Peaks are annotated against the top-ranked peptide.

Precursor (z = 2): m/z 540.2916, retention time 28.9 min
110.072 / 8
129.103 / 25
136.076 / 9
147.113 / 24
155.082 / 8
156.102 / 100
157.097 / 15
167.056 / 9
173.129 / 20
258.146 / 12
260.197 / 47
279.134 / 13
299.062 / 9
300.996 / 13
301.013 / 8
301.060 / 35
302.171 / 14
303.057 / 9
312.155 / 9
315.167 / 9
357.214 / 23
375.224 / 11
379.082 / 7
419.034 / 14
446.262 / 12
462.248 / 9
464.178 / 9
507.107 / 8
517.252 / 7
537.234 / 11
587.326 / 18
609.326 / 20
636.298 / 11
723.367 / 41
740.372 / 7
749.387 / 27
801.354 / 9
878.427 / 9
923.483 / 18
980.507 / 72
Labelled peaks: y1 +K 147.113, y2 +L 260.197, y3 +D 375.224, y4 +A 446.262, y5 +Y 609.326, y6 +N 723.367, y7 +K(lac) 923.483, y7^2+ 462.248, y8 +G 980.507, b2 +VG 157.097, b3 +K(lac) 357.214, a2 129.103, internal GK(lac) 258.146, internal K(lac)N 315.167, internal NYAD 464.178, imm. Y 136.076
Rank 1: VGK(lac)NYADLK - strong
PTMs: lactylation on K3 | Molecular formula: C48H78N12O16 | Calculated mass: 1078.5659 Da | Bonds covered: 8 of 8 | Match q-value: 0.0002 | Neutral mass: 1078.569 Da

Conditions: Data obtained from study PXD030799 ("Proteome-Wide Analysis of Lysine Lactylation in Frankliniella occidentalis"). The sample originates from Frankliniella sp. BIOUG14947-G11. Sample details: material: whole insect; extract: anti-lactyllysine immunoaffinity enrichment. Digestion enzyme: trypsin. Instrument and fragmentation method: Q Exactive HF, HCD.